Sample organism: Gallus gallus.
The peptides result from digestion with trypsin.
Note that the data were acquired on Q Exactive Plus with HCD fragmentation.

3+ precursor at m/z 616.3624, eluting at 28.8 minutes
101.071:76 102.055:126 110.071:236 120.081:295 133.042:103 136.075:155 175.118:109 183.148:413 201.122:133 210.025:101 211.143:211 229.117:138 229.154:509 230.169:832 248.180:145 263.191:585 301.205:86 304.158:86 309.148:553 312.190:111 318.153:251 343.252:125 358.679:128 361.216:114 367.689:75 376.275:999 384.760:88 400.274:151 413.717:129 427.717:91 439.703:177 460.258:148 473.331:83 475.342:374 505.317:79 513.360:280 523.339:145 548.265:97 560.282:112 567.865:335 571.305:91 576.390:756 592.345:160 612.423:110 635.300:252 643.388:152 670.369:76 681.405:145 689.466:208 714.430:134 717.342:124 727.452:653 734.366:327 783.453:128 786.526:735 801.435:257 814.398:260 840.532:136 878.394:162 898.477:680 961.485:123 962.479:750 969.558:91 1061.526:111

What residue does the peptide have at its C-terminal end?
Lysine, symbol K.

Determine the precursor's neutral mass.
Neutral mass = 3 × (m/z − 1.00728) = 1846.065 Da.

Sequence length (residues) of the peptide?
Number of residues: 13.

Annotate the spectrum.
y1+ +K(tmt) 376.275
y2+ +V 475.342
y3+ +T 576.390
y5+ +PL 786.526
b3+ +(tmt)-GM(ox)N 548.265
b4+ +S 635.300
b5+ +V 734.366
b7+ +LD 962.479
y5-H2O++ 384.760
b4-CH4SO+ 571.305
b5-CH4SO+ 670.369
b5-NH3+ 717.342
b6-CH4SO+ 783.453
b7-CH4SO+ 898.477
PLT internal 312.190
intact tag 230.169

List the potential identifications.
(tmt)-GM(ox)NSVLDVPLTVK(tmt), probability 99%

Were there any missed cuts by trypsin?
No, none.

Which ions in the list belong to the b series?
b3, b4, b5 and b7.